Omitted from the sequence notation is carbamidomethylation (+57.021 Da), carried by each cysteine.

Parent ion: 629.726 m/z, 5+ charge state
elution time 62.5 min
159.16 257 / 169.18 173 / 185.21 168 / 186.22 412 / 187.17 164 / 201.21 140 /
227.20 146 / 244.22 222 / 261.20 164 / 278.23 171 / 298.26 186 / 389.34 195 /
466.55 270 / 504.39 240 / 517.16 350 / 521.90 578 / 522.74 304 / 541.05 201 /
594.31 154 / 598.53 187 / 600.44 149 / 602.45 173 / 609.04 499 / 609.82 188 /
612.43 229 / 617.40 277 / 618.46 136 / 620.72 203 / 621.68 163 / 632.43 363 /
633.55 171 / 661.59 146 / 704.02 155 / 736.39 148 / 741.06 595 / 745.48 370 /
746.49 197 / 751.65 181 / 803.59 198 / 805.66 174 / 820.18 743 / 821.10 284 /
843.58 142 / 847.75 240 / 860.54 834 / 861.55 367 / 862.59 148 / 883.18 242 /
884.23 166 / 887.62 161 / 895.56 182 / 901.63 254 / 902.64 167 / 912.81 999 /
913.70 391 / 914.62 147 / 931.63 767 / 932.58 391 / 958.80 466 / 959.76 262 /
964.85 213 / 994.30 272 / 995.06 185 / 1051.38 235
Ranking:
1. GKPEAHFSLIHYAGTVDYNIAGWLDKNK (0.99)
Mods: none | Chemical formula: C145H214N38O41 | Share of listed intensity explained: 47% | Observed mass: 3143.594 Da
Peak labels:
261.20	y2
389.34	y3
504.39	y4
617.40	y5
803.59	y6
860.54	y7
931.63	y8
466.55	y8++
661.59	y11++
847.75	y15++
883.18	y16++
964.85	y17++
186.22	b2
541.05	b10++
805.66	b15++
912.81	b17++
609.04	b17+++
994.30	b18++
1051.38	b19++
244.22	y2-NH3
169.18	b2-NH3
843.58	b23+++ or y7-NH3
159.16	imm W
618.46	y5 M+1
861.55	y7 M+1
932.58	y8 M+1

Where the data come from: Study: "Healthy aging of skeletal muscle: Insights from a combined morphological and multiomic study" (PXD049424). Sample: Homo sapiens. Sample details: material: skeletal muscle biopsy; clinical group: healthy (no neuromuscular disorder); extract: whole tissue protein lysate, tryptic digest. Digestion was done with trypsin. Instrument: Orbitrap Fusion Lumos (fragmentation by HCD). Fragments were measured at unit resolution, so match them within 0.5 m/z.